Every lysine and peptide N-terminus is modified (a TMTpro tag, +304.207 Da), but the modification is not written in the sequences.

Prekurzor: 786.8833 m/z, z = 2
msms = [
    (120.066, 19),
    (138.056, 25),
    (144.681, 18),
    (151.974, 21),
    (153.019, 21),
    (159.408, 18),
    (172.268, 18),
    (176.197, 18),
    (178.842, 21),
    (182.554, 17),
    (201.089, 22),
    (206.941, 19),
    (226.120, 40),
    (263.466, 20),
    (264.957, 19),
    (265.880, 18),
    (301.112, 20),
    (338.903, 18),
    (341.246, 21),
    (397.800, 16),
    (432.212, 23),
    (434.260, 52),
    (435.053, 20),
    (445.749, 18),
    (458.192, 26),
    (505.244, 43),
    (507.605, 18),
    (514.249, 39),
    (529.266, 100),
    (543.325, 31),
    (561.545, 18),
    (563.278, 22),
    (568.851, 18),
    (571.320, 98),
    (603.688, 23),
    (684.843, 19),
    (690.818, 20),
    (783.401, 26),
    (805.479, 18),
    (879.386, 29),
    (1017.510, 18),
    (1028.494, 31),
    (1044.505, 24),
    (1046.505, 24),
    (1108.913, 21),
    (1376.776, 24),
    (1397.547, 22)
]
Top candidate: EHPDSSSPPQST 0.99
Modified residues: only the fixed ones
Theoretical neutral mass: 1571.7388 Da
Matched intensity: 30%
Protein's organism: Mus musculus
Neutral mass: 1571.752 Da
Assignments: 529.266 [y5] | 571.320 [b2] | 434.260 [b1] | 543.325 [a2] | 783.401 [b4] | 1044.505 [b7] | 432.212 [y4] | 120.066 [y1]

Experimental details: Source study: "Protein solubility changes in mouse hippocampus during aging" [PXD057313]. Species: Mus musculus. Recorded for this sample: run type: fraction series; material: hippocampus; fraction: 7. Proteolytic enzyme: trypsin. The measurements used Orbitrap Exploris 480 as the mass spectrometer and HCD for fragmentation.